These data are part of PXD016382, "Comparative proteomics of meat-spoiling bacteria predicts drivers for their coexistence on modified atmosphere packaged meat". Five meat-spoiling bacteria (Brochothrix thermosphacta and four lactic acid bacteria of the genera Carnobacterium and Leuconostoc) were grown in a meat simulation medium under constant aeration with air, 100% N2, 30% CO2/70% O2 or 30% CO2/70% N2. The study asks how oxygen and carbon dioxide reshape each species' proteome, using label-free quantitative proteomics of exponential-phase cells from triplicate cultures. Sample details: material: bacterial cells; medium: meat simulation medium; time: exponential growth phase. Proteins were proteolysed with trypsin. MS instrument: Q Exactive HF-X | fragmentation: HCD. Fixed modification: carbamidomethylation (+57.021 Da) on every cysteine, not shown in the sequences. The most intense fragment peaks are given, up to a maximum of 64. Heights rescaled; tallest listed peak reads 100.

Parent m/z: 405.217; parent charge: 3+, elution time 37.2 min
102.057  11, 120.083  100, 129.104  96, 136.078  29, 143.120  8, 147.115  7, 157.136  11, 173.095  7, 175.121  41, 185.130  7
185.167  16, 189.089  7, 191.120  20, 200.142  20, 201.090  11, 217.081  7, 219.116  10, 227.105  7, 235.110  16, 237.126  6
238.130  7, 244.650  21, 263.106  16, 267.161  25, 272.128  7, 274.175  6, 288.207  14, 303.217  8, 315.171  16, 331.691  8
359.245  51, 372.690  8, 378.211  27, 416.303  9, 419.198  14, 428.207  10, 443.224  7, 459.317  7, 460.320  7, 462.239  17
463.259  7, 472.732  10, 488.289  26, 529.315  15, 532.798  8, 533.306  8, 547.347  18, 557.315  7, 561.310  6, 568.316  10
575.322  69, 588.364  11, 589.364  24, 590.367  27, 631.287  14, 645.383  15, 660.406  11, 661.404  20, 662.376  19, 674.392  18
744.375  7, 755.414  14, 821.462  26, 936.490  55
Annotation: 175.121 [y1 +R], 443.224 [y3 +MH], 631.287 [y5 +GM], 744.375 [y6 +L], 372.690 [y6²⁺], 472.732 [y8²⁺ +AE], 428.207 [y7-H2O²⁺], 102.057 [imm(E)]
Rank 1: RIAELGMMHR (0.60); anything else (0.40)